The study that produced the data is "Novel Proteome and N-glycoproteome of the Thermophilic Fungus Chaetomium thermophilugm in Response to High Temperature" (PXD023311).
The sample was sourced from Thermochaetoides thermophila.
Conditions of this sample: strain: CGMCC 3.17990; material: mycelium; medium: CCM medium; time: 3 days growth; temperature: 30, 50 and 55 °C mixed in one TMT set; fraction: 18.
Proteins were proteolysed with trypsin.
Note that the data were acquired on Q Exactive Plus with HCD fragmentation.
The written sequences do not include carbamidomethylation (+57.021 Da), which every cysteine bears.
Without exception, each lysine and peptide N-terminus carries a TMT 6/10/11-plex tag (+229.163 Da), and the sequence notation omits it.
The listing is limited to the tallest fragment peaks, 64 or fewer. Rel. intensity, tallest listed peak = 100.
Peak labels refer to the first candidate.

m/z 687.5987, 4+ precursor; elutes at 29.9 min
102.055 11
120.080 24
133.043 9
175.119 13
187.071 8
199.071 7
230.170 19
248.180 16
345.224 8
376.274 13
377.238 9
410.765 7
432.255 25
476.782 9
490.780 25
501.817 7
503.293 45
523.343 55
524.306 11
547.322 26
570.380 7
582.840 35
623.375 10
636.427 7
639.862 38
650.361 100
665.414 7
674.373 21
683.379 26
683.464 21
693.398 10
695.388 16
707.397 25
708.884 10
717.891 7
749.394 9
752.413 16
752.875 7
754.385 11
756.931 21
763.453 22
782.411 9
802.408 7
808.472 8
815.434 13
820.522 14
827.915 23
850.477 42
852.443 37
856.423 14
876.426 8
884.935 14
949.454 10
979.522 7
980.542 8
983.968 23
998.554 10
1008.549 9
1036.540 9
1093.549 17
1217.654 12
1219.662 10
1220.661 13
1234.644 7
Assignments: y(1) 175.119; y(3) 345.224; y(4) 432.255; y(5) 503.293; y(6) 650.361; y(8) 850.477; y(9) 979.522; y(10) 1036.540; b(3) 570.380; b(4) 683.464; b(5) 820.522; b(5)++ 410.765; b(6)++ 490.780; b(7)++ 547.322; b(8)++ 582.840; b(9)++ 639.862; b(10)++ 683.379; b(12)++ 827.915; b(13)++ 856.423; b(14)++ 884.935; b(15)++ 949.454; b(10)-H2O++ 674.373; b(11)-H2O++ 754.385; b(14)-NH3++ 876.426; b(16)-H2O++ 983.968; int. EG 187.071; immonium E 102.055; immonium F 120.080; immonium C(cam) 133.043; cleaved tag 230.170
What it could be:
- VQLLHCLANSCEGGESLFASGIR (0.99)
Mods: only the fixed ones
Formula: C114[13C]4H192N33[15N]O37S2
Calculated mass: 2746.3734 Da
Error: -2.8 ppm
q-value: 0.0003
Protein's organism: Chaetomium thermophilum
Measured neutral mass: 2746.366 Da
Residues the ladder does not order: V1-L3, C11-E12, S16-L17, G21-I22